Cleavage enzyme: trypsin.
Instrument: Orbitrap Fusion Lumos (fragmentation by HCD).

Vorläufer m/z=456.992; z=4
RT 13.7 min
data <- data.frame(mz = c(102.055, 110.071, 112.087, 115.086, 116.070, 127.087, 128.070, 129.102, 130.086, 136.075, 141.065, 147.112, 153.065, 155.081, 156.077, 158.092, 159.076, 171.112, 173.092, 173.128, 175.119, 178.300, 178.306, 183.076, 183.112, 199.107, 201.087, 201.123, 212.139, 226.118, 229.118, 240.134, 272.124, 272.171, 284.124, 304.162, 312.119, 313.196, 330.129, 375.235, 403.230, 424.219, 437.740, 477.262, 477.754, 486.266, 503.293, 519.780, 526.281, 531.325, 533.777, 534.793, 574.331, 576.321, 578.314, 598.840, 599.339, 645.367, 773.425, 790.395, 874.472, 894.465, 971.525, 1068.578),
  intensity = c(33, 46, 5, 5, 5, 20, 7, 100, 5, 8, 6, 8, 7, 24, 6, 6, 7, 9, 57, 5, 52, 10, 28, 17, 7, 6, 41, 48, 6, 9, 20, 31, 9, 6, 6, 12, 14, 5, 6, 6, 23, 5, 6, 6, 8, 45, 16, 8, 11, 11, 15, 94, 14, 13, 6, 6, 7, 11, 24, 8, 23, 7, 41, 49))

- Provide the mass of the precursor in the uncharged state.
  Result 1823.939 Da; calc: (m/z − 1.00728) × 4.

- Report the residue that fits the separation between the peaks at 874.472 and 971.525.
  Peak-to-peak difference 97.053; matches proline (P), residue mass 97.053.

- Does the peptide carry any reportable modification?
  No, there is none to report.

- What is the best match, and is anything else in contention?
  VEAEAEKPPTGANKVER
ID confidence: 0.99

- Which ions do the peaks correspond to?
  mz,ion
534.793,y10++
173.092,EA-CO internal
175.119,y1
1068.578,y10
201.123,a2
486.266,y9++
201.087,EA internal
971.525,y9
102.055,Imm-E
773.425,y7
874.472,y8
403.230,y3
229.118,b2
183.076,EA-H2O internal
312.119,EAE-H2O internal
304.162,y2
531.325,y4
645.367,y5
526.281,y10-NH3++
171.112,PT-CO internal
272.124,AEA internal
477.754,y9-NH3++
159.076,TG internal
599.339,y11++ M+1
598.840,y11++
199.107,PT internal
330.129,EAE internal
141.065,TG-H2O internal
437.740,y8++
158.092,y1-NH3
477.262,y9-H2O++
112.087,Imm-R-NH3
424.219,PPTGA internal

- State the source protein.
  protein-glutamine gamma-glutamyltransferase (O3P69_015979, A0AAW0T978), residues 31 to 47.

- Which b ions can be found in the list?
  b2.